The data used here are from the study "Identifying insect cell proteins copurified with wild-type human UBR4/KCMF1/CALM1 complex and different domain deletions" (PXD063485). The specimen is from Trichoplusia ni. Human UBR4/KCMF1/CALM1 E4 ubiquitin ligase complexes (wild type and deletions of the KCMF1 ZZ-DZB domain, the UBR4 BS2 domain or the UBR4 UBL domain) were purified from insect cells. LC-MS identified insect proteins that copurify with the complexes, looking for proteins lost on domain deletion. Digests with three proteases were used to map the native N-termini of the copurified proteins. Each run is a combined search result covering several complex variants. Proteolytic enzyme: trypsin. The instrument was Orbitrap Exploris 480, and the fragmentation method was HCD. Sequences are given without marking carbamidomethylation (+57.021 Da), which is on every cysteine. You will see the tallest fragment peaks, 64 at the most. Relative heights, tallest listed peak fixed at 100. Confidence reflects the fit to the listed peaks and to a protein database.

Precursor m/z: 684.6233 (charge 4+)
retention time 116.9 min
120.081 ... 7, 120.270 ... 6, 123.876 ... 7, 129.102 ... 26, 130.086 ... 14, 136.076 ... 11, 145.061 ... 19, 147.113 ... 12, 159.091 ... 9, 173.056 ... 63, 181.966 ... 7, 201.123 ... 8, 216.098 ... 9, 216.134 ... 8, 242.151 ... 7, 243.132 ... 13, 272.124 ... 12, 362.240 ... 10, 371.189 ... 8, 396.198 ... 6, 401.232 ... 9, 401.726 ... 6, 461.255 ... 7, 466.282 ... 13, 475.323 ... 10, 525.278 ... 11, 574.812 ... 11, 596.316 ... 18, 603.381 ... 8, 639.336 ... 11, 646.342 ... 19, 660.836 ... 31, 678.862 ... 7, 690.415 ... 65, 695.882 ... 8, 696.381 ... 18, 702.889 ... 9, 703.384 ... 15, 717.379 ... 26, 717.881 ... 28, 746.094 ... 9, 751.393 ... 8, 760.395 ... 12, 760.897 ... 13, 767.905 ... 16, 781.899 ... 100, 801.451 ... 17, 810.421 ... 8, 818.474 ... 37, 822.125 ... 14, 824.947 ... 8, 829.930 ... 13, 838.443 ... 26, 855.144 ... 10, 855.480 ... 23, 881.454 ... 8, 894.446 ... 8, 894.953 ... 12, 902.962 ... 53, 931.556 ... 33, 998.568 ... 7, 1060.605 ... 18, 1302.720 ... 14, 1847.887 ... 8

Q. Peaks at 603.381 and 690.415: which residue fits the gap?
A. The spacing of 87.034 matches serine (S), whose residue mass is 87.032.

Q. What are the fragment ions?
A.
147.113: y1 +K
362.240: y3 +SK
475.323: y4 +L
603.381: y5 +Q
690.415: y6 +S
818.474: y7 +Q
931.556: y8 +L
466.282: y8^2+
1060.605: y9 +E
1302.720: y11 +EI
822.125: y21^3+
855.144: y22^3+ +V
173.056: b1 +[Carbamyl]-E
272.124: b2 +V
596.316: b10^2+
660.836: b11^2+ +E
717.379: b12^2+ +L
781.899: b13^2+ +E
838.443: b14^2+ +I
902.962: b15^2+ +E
129.102: y1-H2O
130.086: y1-NH3
801.451: y7-NH3
829.930: b14-NH3^2+
894.446: b15-NH3^2+
145.061: a1
201.123: VT internal
216.098: QS internal
216.134: SK internal
242.151: QL internal
243.132: EL internal
717.881: b12^2+ 13C
855.480: y22^3+ 13C
894.953: b15-NH3^2+ 13C

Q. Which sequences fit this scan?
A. [Carbamyl]-EVTQLRHGVQELEIELQSQLSKK
P(correct): 90%
Alternatives: none in contention

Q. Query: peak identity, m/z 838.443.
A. m/z 838.443 = b14^2+; the first 14 residues (EVTQLRHGVQELEI), charge 2+.

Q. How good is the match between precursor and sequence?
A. The calculated m/z equals 684.6226; accordingly, the error equals +1.0 ppm.

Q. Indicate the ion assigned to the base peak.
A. Ion: b13^2+. m/z: 781.899. Corresponds to the first 13 residues (EVTQLRHGVQELE), charge 2+.